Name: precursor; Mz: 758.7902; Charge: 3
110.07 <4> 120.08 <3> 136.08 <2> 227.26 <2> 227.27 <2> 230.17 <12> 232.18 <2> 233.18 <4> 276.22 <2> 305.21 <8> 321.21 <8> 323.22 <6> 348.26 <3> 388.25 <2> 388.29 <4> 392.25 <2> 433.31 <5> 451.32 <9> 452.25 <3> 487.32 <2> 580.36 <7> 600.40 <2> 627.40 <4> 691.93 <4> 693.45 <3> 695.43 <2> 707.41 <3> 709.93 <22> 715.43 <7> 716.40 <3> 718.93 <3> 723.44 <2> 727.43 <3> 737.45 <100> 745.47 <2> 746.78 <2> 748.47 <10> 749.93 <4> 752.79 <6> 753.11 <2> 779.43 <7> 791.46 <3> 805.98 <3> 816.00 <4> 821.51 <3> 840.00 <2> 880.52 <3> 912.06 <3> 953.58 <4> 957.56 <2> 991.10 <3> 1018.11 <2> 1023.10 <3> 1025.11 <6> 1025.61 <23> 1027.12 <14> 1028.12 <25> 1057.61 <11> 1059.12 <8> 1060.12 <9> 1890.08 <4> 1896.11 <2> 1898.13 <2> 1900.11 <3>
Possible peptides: {"(tmtpro)-M(ox)VIDLEK(tmtpro)QIEK(tmtpro)": "99%"}
Elemental formula: C83[13C]21H179N17[15N]6O29S; Calculated monoisotopic mass: 2273.3486 Da; Share of listed intensity explained: 46%; Backbone bonds with an ion: 9 of 10; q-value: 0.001; Source protein: Pre-mRNA-splicing factor SYF2 (SYF2, O95926); Protein's organism: Homo sapiens; Precursor neutral mass: 2273.349 Da; Order not fixed by the main ion series: V2-I3
Peak identities:
737.45	prec-CH4SO³⁺
748.47	y7²⁺
451.32	y1
305.21	whole tag
580.36	y2
779.43	b4
715.43	b4-CH4SO
752.79	prec-H2O³⁺
433.31	y1-H2O
627.40	y5²⁺
691.93	y6²⁺
821.51	y4
791.46	b8²⁺
693.45	y3
912.06	y10²⁺
452.25	b1
727.43	b7²⁺
805.98	y8²⁺
957.56	b6-CH4SO
600.40	b3-CH4SO
487.32	b2-CH4SO
753.11	prec-NH3³⁺

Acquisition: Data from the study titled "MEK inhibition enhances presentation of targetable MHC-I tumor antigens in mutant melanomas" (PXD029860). In terms of species, the sample is from Homo sapiens. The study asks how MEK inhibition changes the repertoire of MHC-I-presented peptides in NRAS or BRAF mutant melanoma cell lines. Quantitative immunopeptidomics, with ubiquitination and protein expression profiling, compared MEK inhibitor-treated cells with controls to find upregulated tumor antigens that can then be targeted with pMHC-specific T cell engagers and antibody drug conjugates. Conditions of this sample: strain: SK-MEL-28; material: melanoma cells. Proteins were digested with trypsin. The instrument was Orbitrap Exploris 480, and the fragmentation method was HCD.